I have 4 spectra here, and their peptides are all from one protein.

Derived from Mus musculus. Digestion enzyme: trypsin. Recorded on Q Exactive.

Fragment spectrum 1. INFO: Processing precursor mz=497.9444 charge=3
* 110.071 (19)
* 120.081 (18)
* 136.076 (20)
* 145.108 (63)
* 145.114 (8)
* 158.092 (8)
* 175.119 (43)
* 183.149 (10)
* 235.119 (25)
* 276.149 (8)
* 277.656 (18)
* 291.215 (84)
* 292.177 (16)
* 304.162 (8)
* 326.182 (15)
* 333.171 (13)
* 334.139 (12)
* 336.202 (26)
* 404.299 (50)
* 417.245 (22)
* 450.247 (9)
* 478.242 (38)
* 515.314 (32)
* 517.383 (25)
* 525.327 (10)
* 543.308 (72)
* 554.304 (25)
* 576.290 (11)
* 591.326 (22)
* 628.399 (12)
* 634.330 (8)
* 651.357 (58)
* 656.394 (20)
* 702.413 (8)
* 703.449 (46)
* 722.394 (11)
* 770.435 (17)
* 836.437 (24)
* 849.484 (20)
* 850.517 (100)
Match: (itraq4)-MGPLINAPHLER
Match confidence: high
Labelled peaks:
543.308  b4
145.108  cleaved tag
651.357  y5
175.119  y1
515.314  a4
554.304  y4
836.437  y7
417.245  y3
656.394  b5
110.071  immonium H
277.656  y4++
770.435  b6
326.182  y5++
333.171  b2
628.399  a5
722.394  y6
276.149  b1
158.092  y1-NH3
304.162  y2
634.330  y5-NH3

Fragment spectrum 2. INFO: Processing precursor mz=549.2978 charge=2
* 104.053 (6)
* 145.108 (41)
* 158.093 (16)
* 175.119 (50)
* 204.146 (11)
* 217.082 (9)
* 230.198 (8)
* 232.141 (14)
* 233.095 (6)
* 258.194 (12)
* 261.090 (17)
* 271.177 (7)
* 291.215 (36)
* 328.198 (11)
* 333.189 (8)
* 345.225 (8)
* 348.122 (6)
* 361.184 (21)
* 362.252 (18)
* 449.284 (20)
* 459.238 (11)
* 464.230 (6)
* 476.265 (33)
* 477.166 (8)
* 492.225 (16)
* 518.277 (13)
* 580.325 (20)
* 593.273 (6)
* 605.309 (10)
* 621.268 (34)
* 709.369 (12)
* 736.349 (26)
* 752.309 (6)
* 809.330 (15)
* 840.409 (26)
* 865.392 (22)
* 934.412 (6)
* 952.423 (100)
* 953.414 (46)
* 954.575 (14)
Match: (itraq4)-IMEMSAK(itraq4)
Match confidence: high
Labelled peaks:
145.108  cleaved tag
291.215  y1
736.349  b5
840.409  y6
449.284  y3
580.325  y4
362.252  y2
518.277  b3
258.194  b1
709.369  y5
345.225  y2-NH3
230.198  a1
348.122  int(EMS)
104.053  immonium M

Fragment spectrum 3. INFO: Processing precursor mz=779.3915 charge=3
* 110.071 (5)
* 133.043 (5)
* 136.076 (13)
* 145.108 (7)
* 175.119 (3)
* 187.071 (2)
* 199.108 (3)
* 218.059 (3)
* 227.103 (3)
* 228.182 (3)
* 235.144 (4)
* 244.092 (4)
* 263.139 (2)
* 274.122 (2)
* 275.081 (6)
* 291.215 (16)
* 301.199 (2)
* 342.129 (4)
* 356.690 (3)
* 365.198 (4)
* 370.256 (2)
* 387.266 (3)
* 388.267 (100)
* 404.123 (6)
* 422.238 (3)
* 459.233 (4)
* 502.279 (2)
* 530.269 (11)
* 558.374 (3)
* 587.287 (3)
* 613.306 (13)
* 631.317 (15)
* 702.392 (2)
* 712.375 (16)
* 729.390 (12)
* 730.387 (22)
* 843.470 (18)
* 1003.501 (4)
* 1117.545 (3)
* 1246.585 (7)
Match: (itraq4)-EQGATVLC(cam)GGEVYVPEDPK(itraq4)
Match confidence: high
Labelled peaks:
388.267  y2
730.387  b6
843.470  b7
712.375  b6-H2O
291.215  y1
631.317  b5
613.306  b5-H2O
136.076  immonium Y
729.390  y5
530.269  b4
1246.585  b11
145.108  cleaved tag
275.081  int(C(cam)GG)
404.123  int(C(cam)GGE)
133.043  immonium C(cam)
365.198  y5++
1003.501  b8
244.092  int(GGE)
235.144  int(VY-CO)
342.129  int(PED)
459.233  b3
218.059  int(C(cam)G)
199.108  int(PE-CO)
227.103  int(PE)
1117.545  b10
370.256  y2-H2O
187.071  int(GE)
702.392  a6
274.122  int(LC(cam))
263.139  int(VY)

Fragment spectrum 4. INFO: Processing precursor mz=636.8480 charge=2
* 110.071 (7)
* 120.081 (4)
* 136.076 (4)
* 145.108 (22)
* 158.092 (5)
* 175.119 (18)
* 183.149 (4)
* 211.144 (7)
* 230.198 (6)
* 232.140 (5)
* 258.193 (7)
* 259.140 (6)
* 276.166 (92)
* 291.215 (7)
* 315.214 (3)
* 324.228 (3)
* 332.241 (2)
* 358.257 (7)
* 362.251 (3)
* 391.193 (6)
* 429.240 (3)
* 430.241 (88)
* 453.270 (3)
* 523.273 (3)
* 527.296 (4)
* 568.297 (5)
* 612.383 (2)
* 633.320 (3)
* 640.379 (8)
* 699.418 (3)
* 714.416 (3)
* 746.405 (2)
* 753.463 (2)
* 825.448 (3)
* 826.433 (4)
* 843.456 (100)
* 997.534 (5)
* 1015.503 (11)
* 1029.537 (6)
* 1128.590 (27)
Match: (itraq4)-LGDPLLEDTR
Match confidence: high
Labelled peaks:
843.456  y7
276.166  y2
430.241  b3
145.108  cleaved tag
175.119  y1
1015.503  y9
640.379  b5
258.193  b1
211.144  int(PL)
259.140  y2-NH3
391.193  y3
230.198  a1
158.092  y1-NH3
997.534  b8
568.297  int(PLLED)
826.433  y7-NH3
183.149  int(PL-CO)
527.296  b4
633.320  y5
315.214  b2
324.228  int(PLL)
453.270  int(PLLE)
825.448  y7-H2O
746.405  y6
612.383  a5
753.463  b6

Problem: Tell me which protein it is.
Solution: 4-trimethylaminobutyraldehyde dehydrogenase (Aldh9a1, Q9JLJ2).

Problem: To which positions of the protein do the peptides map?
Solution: IMEMSAK (240-246), LGDPLLEDTR (317-326), MGPLINAPHLER (327-338), EQGATVLCGGEVYVPEDPK (348-366).

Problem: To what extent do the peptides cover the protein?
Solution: Out of 494 residues, 48; that is 10%.